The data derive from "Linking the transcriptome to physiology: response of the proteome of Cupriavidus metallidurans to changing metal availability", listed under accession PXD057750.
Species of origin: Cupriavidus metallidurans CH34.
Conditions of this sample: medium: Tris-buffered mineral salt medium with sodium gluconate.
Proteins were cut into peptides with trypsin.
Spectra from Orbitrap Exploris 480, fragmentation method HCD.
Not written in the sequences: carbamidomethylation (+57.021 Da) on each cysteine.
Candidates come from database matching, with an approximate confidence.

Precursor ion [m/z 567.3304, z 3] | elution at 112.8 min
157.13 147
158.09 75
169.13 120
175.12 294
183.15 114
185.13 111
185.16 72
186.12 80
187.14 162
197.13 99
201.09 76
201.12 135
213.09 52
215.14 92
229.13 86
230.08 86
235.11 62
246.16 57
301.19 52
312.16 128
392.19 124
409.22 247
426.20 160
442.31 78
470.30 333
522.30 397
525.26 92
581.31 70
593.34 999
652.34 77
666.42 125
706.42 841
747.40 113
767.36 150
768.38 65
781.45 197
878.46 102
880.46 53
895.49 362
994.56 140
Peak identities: int(LA-28) 157.13, y1-17 158.09, int(VP-28) 169.13, y1 175.12, int(LA) 185.13, int(VP) 197.13, y2-17 229.13, int(DN) 230.08, int(YA) 235.11, y2 246.16, int(PVD) 312.16, y3-17 392.19, y3 409.22, int(PVDN) 426.20, a4 442.31, b4 470.30, y4 522.30, y5 593.34, b6 666.42, y6 706.42, b7 781.45, b8-17 878.46, b8 895.49, b9 994.56
Candidate peptides:
  KIEVPVDNVLAIYAR, 0.99
Modified residues: none
Molecular formula: C78H130N20O22
Error: +1.5 ppm
Bond coverage: 10 of 14
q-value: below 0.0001
Protein match: ClpXP protease specificity-enhancing factor (sspB, Q1LIC8)
Species: Cupriavidus metallidurans
Observed mass: 1698.969 Da
Stretches of unproven order: K1-V4, P5-V6